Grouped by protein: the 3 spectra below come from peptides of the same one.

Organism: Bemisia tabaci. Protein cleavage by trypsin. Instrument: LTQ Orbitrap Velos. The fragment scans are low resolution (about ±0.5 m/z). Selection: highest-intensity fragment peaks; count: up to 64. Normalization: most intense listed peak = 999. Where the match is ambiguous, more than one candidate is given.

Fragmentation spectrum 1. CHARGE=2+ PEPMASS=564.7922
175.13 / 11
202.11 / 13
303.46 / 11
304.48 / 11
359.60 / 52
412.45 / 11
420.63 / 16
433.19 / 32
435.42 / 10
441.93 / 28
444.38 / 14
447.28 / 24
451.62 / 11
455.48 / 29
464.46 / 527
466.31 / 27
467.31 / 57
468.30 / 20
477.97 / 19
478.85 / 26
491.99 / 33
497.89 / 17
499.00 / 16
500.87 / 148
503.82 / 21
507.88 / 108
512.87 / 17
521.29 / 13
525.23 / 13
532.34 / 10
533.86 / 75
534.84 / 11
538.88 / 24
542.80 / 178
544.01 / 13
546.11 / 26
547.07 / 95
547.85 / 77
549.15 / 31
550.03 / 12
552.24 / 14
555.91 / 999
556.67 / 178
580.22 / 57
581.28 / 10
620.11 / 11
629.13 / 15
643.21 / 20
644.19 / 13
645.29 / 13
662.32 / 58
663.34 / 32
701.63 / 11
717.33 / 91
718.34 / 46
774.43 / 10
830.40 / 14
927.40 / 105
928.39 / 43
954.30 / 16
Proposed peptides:
* NSPLHLYER: confident
Explained peaks:
175.13 / 11 "unassigned"
202.11 / 13 "unassigned"
303.46 / 11 "unassigned"
304.48 / 11 "unassigned"
359.60 / 52 "unassigned"
412.45 / 11 "unassigned"
420.63 / 16 "unassigned"
433.19 / 32 "unassigned"
435.42 / 10 "unassigned"
441.93 / 28 "unassigned"
444.38 / 14 "unassigned"
447.28 / 24 "unassigned"
451.62 / 11 "unassigned"
455.48 / 29 "unassigned"
464.46 / 527 "y7 2+"
466.31 / 27 "unassigned"
467.31 / 57 "y3"
468.30 / 20 "y3 iso1"
477.97 / 19 "unassigned"
478.85 / 26 "unassigned"
491.99 / 33 "unassigned"
497.89 / 17 "unassigned"
499.00 / 16 "unassigned"
500.87 / 148 "unassigned"
503.82 / 21 "unassigned"
507.88 / 108 "y8 2+"
512.87 / 17 "unassigned"
521.29 / 13 "unassigned"
525.23 / 13 "unassigned"
532.34 / 10 "unassigned"
533.86 / 75 "unassigned"
534.84 / 11 "unassigned"
538.88 / 24 "unassigned"
542.80 / 178 "unassigned"
544.01 / 13 "unassigned"
546.11 / 26 "unassigned"
547.07 / 95 "unassigned"
547.85 / 77 "unassigned"
549.15 / 31 "b5"
550.03 / 12 "b5 iso1"
552.24 / 14 "unassigned"
555.91 / 999 "parent-H2O 2+"
556.67 / 178 "unassigned"
580.22 / 57 "y4"
581.28 / 10 "y4 iso1"
620.11 / 11 "unassigned"
629.13 / 15 "unassigned"
643.21 / 20 "unassigned"
644.19 / 13 "unassigned"
645.29 / 13 "unassigned"
662.32 / 58 "b6"
663.34 / 32 "b6 iso1"
701.63 / 11 "unassigned"
717.33 / 91 "y5"
718.34 / 46 "y5 iso1"
774.43 / 10 "unassigned"
830.40 / 14 "unassigned"
927.40 / 105 "y7"
928.39 / 43 "y7 iso1"
954.30 / 16 "unassigned"

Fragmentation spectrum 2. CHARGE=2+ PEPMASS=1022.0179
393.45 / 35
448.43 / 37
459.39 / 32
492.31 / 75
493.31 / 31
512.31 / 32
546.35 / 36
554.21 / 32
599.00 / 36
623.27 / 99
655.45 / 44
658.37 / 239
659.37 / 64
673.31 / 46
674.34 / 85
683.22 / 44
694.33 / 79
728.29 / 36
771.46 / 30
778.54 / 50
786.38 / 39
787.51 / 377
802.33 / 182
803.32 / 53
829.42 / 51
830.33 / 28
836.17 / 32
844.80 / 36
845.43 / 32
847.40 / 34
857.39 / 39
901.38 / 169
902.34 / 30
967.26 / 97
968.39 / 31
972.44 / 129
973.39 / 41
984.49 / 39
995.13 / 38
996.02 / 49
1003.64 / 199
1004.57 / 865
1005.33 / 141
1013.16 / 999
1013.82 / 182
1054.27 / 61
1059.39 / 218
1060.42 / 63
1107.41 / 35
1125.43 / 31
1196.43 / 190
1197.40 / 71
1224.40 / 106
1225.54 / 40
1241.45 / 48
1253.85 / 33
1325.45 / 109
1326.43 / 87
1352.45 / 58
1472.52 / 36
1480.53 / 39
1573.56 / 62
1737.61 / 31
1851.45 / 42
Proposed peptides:
* QLIDTFEHSAVQQSGLNR: confident
Explained peaks:
393.45 / 35 "unassigned"
448.43 / 37 "unassigned"
459.39 / 32 "y4"
492.31 / 75 "unassigned"
493.31 / 31 "unassigned"
512.31 / 32 "unassigned"
546.35 / 36 "y5"
554.21 / 32 "b5-NH3"
599.00 / 36 "unassigned"
623.27 / 99 "unassigned"
655.45 / 44 "unassigned"
658.37 / 239 "unassigned"
659.37 / 64 "unassigned"
673.31 / 46 "unassigned"
674.34 / 85 "y6"
683.22 / 44 "unassigned"
694.33 / 79 "unassigned"
728.29 / 36 "unassigned"
771.46 / 30 "unassigned"
778.54 / 50 "unassigned"
786.38 / 39 "unassigned"
787.51 / 377 "y14 2+"
802.33 / 182 "y7"
803.32 / 53 "y7 iso1"
829.42 / 51 "b7-H2O"
830.33 / 28 "unassigned"
836.17 / 32 "unassigned"
844.80 / 36 "y15 2+"
845.43 / 32 "unassigned"
847.40 / 34 "b7"
857.39 / 39 "unassigned"
901.38 / 169 "y8"
902.34 / 30 "y8 iso1"
967.26 / 97 "b8-NH3"
968.39 / 31 "b8-NH3 iso1"
972.44 / 129 "y9"
973.39 / 41 "y9 iso1"
984.49 / 39 "b8"
995.13 / 38 "unassigned"
996.02 / 49 "unassigned"
1003.64 / 199 "unassigned"
1004.57 / 865 "unassigned"
1005.33 / 141 "unassigned"
1013.16 / 999 "parent-H2O 2+"
1013.82 / 182 "parent-NH3 2+"
1054.27 / 61 "b9-NH3"
1059.39 / 218 "y10"
1060.42 / 63 "y10 iso1"
1107.41 / 35 "unassigned"
1125.43 / 31 "b10-NH3"
1196.43 / 190 "y11"
1197.40 / 71 "y11 iso1"
1224.40 / 106 "b11-NH3"
1225.54 / 40 "b11-NH3 iso1"
1241.45 / 48 "b11"
1253.85 / 33 "unassigned"
1325.45 / 109 "y12"
1326.43 / 87 "y12 iso1"
1352.45 / 58 "b12-NH3"
1472.52 / 36 "y13"
1480.53 / 39 "b13-NH3"
1573.56 / 62 "y14"
1737.61 / 31 "b16-NH3"
1851.45 / 42 "unassigned"

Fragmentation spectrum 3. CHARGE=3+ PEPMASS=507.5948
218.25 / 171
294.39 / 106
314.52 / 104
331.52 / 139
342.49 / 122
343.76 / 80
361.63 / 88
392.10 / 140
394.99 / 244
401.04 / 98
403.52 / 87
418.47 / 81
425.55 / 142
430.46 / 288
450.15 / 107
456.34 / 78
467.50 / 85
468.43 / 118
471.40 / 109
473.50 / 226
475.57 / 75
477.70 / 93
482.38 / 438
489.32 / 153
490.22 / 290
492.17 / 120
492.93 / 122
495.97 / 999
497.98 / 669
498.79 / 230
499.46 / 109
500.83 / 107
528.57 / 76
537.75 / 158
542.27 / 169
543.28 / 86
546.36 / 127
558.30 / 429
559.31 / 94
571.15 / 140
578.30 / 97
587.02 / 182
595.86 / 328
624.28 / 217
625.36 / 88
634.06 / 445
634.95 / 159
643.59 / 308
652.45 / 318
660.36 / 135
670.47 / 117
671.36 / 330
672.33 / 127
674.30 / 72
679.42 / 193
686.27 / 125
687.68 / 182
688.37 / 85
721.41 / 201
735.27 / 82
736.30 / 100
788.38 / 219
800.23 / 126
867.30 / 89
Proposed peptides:
* RTPTDDNYQVIAK: confident
Explained peaks:
218.25 / 171 "y2"
294.39 / 106 "unassigned"
314.52 / 104 "unassigned"
331.52 / 139 "unassigned"
342.49 / 122 "unassigned"
343.76 / 80 "b6 2+"
361.63 / 88 "unassigned"
392.10 / 140 "unassigned"
394.99 / 244 "unassigned"
401.04 / 98 "b7 2+"
403.52 / 87 "unassigned"
418.47 / 81 "y7 2+"
425.55 / 142 "unassigned"
430.46 / 288 "y4"
450.15 / 107 "unassigned"
456.34 / 78 "b4"
467.50 / 85 "unassigned"
468.43 / 118 "unassigned"
471.40 / 109 "unassigned"
473.50 / 226 "unassigned"
475.57 / 75 "y8 2+"
477.70 / 93 "unassigned"
482.38 / 438 "b8 2+"
489.32 / 153 "unassigned"
490.22 / 290 "unassigned"
492.17 / 120 "unassigned"
492.93 / 122 "unassigned"
495.97 / 999 "unassigned"
497.98 / 669 "unassigned"
498.79 / 230 "unassigned"
499.46 / 109 "unassigned"
500.83 / 107 "unassigned"
528.57 / 76 "unassigned"
537.75 / 158 "unassigned"
542.27 / 169 "unassigned"
543.28 / 86 "unassigned"
546.36 / 127 "b9 2+"
558.30 / 429 "y5"
559.31 / 94 "y5 iso1"
571.15 / 140 "unassigned"
578.30 / 97 "unassigned"
587.02 / 182 "unassigned"
595.86 / 328 "b10 2+"
624.28 / 217 "unassigned"
625.36 / 88 "unassigned"
634.06 / 445 "unassigned"
634.95 / 159 "unassigned"
643.59 / 308 "b11-H2O 2+"
652.45 / 318 "b11 2+"
660.36 / 135 "unassigned"
670.47 / 117 "unassigned"
671.36 / 330 "unassigned"
672.33 / 127 "unassigned"
674.30 / 72 "unassigned"
679.42 / 193 "unassigned"
686.27 / 125 "b6"
687.68 / 182 "unassigned"
688.37 / 85 "unassigned"
721.41 / 201 "y6"
735.27 / 82 "unassigned"
736.30 / 100 "unassigned"
788.38 / 219 "unassigned"
800.23 / 126 "unassigned"
867.30 / 89 "unassigned"

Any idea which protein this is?
Uncharacterized protein (BEMITA_LOCUS6367, A0A9P0CBI9).

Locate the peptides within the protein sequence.
RTPTDDNYQVIAK (145-157), NSPLHLYER (509-517), QLIDTFEHSAVQQSGLNR (996-1013).

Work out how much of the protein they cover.
40 of its 1149 residues (3%).